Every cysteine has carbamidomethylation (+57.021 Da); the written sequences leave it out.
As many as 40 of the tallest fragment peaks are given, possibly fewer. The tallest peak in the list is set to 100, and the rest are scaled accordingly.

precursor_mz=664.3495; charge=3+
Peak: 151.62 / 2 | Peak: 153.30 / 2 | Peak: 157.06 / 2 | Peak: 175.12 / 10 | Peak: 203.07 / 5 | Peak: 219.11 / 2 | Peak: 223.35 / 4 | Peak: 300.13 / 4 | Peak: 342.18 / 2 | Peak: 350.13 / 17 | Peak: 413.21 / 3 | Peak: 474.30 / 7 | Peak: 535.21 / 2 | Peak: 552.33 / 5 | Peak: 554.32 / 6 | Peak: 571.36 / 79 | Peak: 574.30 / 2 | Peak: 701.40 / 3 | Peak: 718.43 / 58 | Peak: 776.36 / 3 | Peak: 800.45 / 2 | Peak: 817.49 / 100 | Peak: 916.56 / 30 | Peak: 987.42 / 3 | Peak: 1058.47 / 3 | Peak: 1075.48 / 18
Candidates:
* SDFANQINNAVVFPSVLR, firm
Mods: none | Elemental formula: C89H139N25O27 | Mass error: -0.3 ppm | Share of listed intensity explained: 94% | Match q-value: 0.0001 | Protein match: NAD(P)-dependent malic enzyme (ytsJ, A0A060HL99) | Location: 321-338 | Organism: Nitrososphaera viennensis | Measured neutral mass: 1990.027 Da | Residues the ladder does not order: S1-D2, A4-N5, Q6-I7, N8-A10, S15-L17
Identified fragments:
Peak: 151.62 / 2 <unknown> | Peak: 153.30 / 2 <unknown> | Peak: 157.06 / 2 <unknown> | Peak: 175.12 / 10 <y1+> | Peak: 203.07 / 5 <b2+> | Peak: 219.11 / 2 <int FA> | Peak: 223.35 / 4 <unknown> | Peak: 300.13 / 4 <int NNA> | Peak: 342.18 / 2 <int INN> | Peak: 350.13 / 17 <b3+> | Peak: 413.21 / 3 <int INNA> | Peak: 474.30 / 7 <y4+> | Peak: 535.21 / 2 <b5+> | Peak: 552.33 / 5 <unknown> | Peak: 554.32 / 6 <y5-NH3+> | Peak: 571.36 / 79 <y5+> | Peak: 574.30 / 2 <unknown> | Peak: 701.40 / 3 <y6-NH3+> | Peak: 718.43 / 58 <y6+> | Peak: 776.36 / 3 <b7+> | Peak: 800.45 / 2 <unknown> | Peak: 817.49 / 100 <y7+> | Peak: 916.56 / 30 <y8+> | Peak: 987.42 / 3 <b9-NH3+> | Peak: 1058.47 / 3 <unknown> | Peak: 1075.48 / 18 <b10+>

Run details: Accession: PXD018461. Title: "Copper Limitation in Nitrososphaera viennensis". This sample is of Nitrososphaera viennensis EN76 origin. The sample: strain: EN76; material: cells; treatment: copper limitation (TETA chelator); time: 13 days; extract: TRIzol protein extract. The digest was prepared with trypsin. The instrument in this experiment was Q Exactive Plus. Fragment peaks have been charge-reduced to 1+ wherever their charge could be determined.